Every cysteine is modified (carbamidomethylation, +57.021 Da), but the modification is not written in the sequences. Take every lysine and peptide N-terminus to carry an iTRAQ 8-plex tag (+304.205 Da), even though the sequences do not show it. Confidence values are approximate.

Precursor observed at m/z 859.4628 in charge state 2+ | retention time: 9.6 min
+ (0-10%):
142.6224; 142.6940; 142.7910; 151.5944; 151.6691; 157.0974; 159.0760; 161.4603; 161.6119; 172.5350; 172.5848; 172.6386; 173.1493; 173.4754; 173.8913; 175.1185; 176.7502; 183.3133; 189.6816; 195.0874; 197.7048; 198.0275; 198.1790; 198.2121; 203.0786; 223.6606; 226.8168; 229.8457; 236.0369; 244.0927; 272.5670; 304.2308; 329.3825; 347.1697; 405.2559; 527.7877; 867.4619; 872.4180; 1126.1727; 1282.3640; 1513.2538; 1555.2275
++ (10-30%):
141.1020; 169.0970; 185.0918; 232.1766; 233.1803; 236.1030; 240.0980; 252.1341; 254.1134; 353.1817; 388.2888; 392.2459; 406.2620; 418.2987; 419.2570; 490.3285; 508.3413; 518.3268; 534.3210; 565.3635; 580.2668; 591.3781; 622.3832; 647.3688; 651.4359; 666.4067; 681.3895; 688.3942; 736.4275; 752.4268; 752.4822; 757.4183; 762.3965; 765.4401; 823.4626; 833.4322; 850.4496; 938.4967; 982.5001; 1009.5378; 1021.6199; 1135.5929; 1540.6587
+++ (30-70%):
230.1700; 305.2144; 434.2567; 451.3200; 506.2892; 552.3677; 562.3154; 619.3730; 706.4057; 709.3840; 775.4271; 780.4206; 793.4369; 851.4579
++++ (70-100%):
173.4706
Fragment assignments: 434.2567: b1; 305.2144: whole tag; 451.3200: y1; 709.3840: b3; 562.3154: b2; 780.4206: b4; 851.4579: b5; 681.3895: a3; 508.3413: y2; 752.4268: a4; 622.3832: y3; 406.2620: a1; 534.3210: a2; 1009.5378: y7; 736.4275: y4; 938.4967: y6; 490.3285: y2-H2O; 982.5001: b6; 823.4626: a5; 867.4619: y5; 347.1697: int(QFA)
Best match: EQFAAMNNGK - 0.99
Theoretical neutral mass: 1716.9079 Da
Error: +1.9 ppm
Explained intensity: 31%
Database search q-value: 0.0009
Protein: Tryptophan synthase (TRP5, P00931)
Location: 511-520
Organism: Saccharomyces cerevisiae

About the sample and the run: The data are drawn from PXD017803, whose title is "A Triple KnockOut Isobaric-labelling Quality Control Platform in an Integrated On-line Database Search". Source organism: Saccharomyces cerevisiae. Proteins were subjected to digestion with trypsin. Tandem mass spectra were obtained by HCD.